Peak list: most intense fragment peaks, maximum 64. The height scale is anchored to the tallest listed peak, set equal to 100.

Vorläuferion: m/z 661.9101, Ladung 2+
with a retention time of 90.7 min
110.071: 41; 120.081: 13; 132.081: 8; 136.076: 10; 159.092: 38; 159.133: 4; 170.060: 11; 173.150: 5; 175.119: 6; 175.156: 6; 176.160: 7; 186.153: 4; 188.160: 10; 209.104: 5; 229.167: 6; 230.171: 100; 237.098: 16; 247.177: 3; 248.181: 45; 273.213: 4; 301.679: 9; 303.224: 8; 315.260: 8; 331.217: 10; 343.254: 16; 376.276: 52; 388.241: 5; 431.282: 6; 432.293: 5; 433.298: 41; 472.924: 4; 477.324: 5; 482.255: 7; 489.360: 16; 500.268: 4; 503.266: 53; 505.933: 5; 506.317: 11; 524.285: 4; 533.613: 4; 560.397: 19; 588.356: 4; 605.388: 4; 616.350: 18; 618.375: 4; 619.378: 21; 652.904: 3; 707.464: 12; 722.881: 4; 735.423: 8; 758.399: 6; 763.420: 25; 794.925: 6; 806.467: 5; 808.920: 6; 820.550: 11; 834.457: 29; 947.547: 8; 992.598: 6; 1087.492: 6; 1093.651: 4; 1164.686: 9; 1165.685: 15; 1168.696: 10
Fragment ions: 120.081: F immonium | 230.171: cleaved tag | 303.224: a1 | 331.217: b1 | 376.276: y1 | 388.241: b2 | 489.360: y2 | 503.266: b3 | 560.397: y3 | 588.356: a4 | 616.350: b4 | 652.904: precursor-H2O++ | 707.464: y4 | 735.423: a5 | 763.420: b5 | 806.467: a6 | 820.550: y5 | 834.457: b6 | 947.547: b7 | 992.598: y7
Best hit: [TMT6plex]-TGDLFAIK[TMT6plex] 99%
Molecular formula: C56[13C]8H105N11[15N]2O16; Mass error: +3.4 ppm; Matched intensity: 47%

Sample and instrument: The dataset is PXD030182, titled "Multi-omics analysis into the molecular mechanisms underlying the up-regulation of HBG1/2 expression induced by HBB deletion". Sample species: Homo sapiens. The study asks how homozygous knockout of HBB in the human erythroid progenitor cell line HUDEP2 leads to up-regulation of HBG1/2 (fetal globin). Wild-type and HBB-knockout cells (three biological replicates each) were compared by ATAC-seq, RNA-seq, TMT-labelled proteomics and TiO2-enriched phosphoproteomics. Cleaved with trypsin. The mass spectrometer used was LTQ Orbitrap, with HCD as the fragmentation method.